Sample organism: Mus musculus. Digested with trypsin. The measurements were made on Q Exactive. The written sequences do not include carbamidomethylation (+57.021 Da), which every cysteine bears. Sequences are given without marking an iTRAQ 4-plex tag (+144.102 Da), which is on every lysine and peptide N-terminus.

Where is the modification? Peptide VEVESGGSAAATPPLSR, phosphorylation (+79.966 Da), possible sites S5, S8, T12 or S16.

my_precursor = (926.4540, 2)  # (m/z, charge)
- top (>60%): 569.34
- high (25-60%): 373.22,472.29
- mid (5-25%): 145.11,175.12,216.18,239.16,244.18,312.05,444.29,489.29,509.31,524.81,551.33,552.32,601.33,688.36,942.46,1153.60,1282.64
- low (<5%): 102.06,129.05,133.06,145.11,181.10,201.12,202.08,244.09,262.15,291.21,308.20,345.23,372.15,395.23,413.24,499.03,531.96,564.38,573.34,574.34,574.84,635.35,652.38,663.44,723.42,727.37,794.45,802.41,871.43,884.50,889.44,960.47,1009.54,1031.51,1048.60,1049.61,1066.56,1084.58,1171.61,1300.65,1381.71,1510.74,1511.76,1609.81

Fits T12, not S8: b8+ at 889.44, b9+ at 960.47 and b10+ at 1031.51. The assignment to T12 agrees with y2+ at 262.15 and y5+ at 569.34, while the assignment to S16 does not. Putting the modification on T12 matches b5+ at 688.36, b7+ at 802.41 and b8+ at 889.44; putting it on S5 does not. Site = T12; peptide = VEVESGGSAAAT[Phospho]PPLSR.

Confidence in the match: 95%
Fragment ions:
102.06 imm E
145.11 intact tag
175.12 y1+
201.12 internal LS
202.08 internal SGG
216.18 a1+
244.18 b1+
262.15 y2+
308.20 internal PPL
345.23 a2+
373.22 b2+
395.23 internal PPLS
444.29 a3+
472.29 b3+
551.33 y5-H2O+
552.32 y5-NH3+
569.34 y5+
573.34 a4+
601.33 b4+
652.38 y6-H3PO4+
688.36 b5+
723.42 y7-H3PO4+
727.37 b6-H2O+
794.45 y8-H3PO4+
802.41 b7+
871.43 b8-H2O+
889.44 b8+
942.46 b9-H2O+
960.47 b9+
1009.54 y11-H3PO4+
1031.51 b10+
1066.56 y12-H3PO4+
1153.60 y13-H3PO4+
1282.64 b13-H3PO4+
1381.71 y15-H3PO4+
1510.74 y16-H3PO4+